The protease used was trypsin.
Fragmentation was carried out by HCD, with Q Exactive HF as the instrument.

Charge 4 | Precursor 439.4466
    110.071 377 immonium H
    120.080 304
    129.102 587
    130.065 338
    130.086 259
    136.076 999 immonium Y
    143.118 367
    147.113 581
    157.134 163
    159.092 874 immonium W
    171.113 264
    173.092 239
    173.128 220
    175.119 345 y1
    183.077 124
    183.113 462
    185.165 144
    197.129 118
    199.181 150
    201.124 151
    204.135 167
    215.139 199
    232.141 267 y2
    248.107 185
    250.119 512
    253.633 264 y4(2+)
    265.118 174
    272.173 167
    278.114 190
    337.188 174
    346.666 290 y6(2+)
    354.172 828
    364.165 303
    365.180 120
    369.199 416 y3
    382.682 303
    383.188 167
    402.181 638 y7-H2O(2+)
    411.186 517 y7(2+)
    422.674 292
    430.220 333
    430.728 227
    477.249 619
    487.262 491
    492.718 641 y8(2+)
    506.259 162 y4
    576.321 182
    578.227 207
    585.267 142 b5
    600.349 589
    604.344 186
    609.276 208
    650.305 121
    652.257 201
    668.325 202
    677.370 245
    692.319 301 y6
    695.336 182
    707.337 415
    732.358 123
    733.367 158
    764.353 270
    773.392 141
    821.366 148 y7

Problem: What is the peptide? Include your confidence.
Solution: QVDQNWYEGEHHGR
How sure: confident

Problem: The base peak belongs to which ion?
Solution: m/z 136.076 is labelled immonium Y, which refers to the immonium ion of tyrosine.

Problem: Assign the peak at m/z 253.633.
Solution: It is y4(2+) at m/z 253.633: the last 4 residues (HHGR), charge 2+.